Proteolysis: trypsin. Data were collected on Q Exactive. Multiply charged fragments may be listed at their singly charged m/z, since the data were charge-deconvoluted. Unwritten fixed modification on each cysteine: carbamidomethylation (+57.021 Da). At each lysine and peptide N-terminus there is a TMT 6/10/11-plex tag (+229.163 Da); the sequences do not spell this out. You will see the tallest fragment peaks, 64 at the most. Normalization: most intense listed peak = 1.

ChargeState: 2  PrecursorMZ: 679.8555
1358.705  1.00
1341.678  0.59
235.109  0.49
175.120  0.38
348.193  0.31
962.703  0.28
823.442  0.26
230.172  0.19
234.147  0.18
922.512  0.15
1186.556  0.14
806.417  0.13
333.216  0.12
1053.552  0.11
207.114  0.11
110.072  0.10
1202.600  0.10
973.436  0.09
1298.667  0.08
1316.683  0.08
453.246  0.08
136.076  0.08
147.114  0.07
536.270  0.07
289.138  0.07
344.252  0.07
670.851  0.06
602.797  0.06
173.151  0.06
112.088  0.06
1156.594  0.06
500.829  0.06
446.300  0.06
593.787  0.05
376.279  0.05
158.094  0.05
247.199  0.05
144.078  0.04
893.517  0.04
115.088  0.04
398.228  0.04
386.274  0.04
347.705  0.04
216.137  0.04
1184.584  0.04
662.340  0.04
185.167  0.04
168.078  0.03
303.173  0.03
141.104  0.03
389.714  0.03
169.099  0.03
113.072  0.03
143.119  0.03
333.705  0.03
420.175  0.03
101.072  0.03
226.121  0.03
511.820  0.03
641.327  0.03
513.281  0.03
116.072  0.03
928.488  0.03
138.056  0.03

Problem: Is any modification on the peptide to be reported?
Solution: No, none.

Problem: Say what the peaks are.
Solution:
ion	m/z
precursor	1358.705
y1	175.120
b5	823.442
whole tag	230.172
b6	922.512
b5-NH3	806.417
b7	1053.552
Imm-H	110.072
y8	973.436
b6-NH3²⁺	453.246
y4	536.270
y2-NH3	289.138
precursor-H2O²⁺	670.851
Imm-R-NH3	112.088
a8	1156.594
y1-NH3	158.094
b1	386.274
b4²⁺	347.705
b8	1184.584
y3-NH3	420.175

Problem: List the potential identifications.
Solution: RGNHEVMMR
Assignment confidence: 99%

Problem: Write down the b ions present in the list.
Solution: b1, b4, b5, b6, b7 and b8.

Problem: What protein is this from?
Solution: Aconitate hydratase (acnA, Q0K8F1), residues 712 to 720.

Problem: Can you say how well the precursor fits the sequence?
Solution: Error in ppm: +4.0 (calculated m/z 679.8528).